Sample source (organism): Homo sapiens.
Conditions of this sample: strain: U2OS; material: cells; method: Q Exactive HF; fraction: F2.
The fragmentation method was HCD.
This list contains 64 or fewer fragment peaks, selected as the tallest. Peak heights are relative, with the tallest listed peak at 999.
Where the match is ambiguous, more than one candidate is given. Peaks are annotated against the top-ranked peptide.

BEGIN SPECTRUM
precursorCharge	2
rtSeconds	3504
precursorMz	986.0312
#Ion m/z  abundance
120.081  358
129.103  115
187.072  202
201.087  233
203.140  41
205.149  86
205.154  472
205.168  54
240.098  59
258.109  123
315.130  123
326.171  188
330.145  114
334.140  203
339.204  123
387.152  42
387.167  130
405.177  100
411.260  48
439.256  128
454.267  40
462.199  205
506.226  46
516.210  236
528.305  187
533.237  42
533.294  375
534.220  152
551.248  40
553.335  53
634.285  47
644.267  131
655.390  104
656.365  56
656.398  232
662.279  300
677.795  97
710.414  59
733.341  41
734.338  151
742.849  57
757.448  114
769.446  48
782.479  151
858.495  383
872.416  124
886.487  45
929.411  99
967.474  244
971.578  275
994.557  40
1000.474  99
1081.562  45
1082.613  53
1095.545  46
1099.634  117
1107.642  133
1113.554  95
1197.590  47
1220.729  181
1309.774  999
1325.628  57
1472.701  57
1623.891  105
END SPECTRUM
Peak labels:
203.14 y2 +LA
528.31 y5 +PDL
656.40 y6 +K
757.45 y7 +T
858.50 y8 +T
971.58 y9 +L
1099.63 y10 +Q
1309.77 y12 +PL
655.39 y12^2
1623.89 y15 +GEQ
201.09 b2 +EA
405.18 b4 +FG
534.22 b5 +E
662.28 b6 +Q
872.42 b8 +PL
1000.47 b9 +Q
1113.55 b10 +L
1082.61 y10-NH3
710.41 y13-H2O^2
330.15 b3-H2O
387.17 b4-H2O
516.21 b5-H2O
644.27 b6-H2O
1095.55 b10-H2O
1197.59 b11-NH3
506.23 a5
634.29 a6
187.07 internal GE
240.10 internal EQ-H2O
258.11 internal EQ
315.13 internal GEQ
326.17 internal PDL
334.14 internal FGE
339.20 internal QPL
439.26 internal PDLL
454.27 internal KPDL
462.20 internal FGEQ
553.34 internal PLQLT
120.08 imm. F
Peptide candidates:
1) EAFGEQPLQLTTKPDLLA | very strong
PTMs: none | Formula: C89H143N21O29 | Precursor error: +6.0 ppm | Intensity explained: 70% | Backbone bonds with an ion: 12 of 17 | Organism: Homo sapiens | Observed mass: 1970.048 Da